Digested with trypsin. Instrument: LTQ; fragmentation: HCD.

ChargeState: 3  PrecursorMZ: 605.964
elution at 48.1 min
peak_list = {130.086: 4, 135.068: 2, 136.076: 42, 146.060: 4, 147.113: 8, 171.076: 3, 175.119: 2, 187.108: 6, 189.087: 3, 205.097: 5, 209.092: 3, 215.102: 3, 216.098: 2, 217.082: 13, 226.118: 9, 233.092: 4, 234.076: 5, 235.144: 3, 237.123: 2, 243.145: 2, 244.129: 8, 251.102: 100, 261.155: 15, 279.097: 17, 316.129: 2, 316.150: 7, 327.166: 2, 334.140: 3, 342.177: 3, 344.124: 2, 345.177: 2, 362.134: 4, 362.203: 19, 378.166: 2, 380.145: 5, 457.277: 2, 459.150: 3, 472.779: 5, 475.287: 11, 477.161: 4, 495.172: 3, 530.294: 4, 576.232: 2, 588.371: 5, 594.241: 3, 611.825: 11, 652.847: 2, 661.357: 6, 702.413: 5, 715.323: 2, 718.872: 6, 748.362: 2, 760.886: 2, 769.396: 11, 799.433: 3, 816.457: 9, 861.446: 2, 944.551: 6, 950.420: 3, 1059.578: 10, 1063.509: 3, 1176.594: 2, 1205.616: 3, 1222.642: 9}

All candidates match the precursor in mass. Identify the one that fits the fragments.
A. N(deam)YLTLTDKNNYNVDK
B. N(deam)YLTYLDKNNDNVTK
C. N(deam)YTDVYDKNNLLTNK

C fits best.

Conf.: 0.99
Peak labels: 251.102 -> a2, 136.076 -> immonium Y, 362.203 -> y3, 279.097 -> b2, 261.155 -> y2, 217.082 -> int TD, 611.825 -> y10++, 769.396 -> y13++, 475.287 -> y4, 1059.578 -> y9, 816.457 -> y7, 1222.642 -> y10, 147.113 -> y1, 244.129 -> y2-NH3, 316.150 -> int TDV, 718.872 -> y12++, 187.108 -> int DV-CO, 661.357 -> y11++, 944.551 -> y8, 472.779 -> y8++, 702.413 -> y6, 380.145 -> b3, 588.371 -> y5, 130.086 -> y1-NH3, 477.161 -> b4-H2O, 530.294 -> y9++, 362.134 -> b3-H2O, 495.172 -> b4, 215.102 -> int DV, 1205.616 -> y10-NH3, 594.241 -> b5, 799.433 -> y7-NH3, 342.177 -> int NNL, 189.087 -> int TD-CO, 760.886 -> y13-NH3++, 216.098 -> int TN, 576.232 -> b5-H2O, 345.177 -> y3-NH3, 378.166 -> int DVY, 457.277 -> y4-H2O, 652.847 -> y11-NH3++, 243.145 -> y2-H2O